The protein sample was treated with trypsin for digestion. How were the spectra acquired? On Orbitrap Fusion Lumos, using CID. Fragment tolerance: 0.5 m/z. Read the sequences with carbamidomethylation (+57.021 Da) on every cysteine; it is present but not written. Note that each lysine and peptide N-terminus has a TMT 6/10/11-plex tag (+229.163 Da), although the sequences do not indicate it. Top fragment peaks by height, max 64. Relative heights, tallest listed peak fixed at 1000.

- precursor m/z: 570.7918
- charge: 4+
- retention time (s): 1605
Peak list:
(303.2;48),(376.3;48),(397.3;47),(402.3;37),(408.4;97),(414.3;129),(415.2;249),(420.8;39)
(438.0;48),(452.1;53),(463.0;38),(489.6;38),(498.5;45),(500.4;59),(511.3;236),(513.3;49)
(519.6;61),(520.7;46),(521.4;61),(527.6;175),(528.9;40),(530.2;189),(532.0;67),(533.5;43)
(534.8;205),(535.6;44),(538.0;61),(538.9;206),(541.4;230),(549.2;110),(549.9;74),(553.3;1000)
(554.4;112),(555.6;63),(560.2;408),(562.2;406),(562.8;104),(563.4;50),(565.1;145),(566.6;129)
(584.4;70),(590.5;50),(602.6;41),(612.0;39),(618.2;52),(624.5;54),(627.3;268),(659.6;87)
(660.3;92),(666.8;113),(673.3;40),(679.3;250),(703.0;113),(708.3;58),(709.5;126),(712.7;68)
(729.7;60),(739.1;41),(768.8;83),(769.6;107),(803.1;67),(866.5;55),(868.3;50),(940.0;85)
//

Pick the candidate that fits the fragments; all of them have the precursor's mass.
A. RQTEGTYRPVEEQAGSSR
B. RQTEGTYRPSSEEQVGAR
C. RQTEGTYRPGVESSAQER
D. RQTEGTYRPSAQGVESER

RQTEGTYRPSSEEQVGAR, listed as B. Series b and y, matched ions: 12 for A, 19 for B, 11 for C and 15 for D.

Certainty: 98%
Explained peaks:
303.2 → y3
402.3 → y4
530.2 → y5 or y10(2+)
541.4 → b12(3+)
566.6 → precursor-H2O(4+)
627.3 → b14(3+)
660.3 → b9(2+) or b15(3+)
679.3 → b16(3+)
768.8 → y14(2+)
940.0 → b14(2+)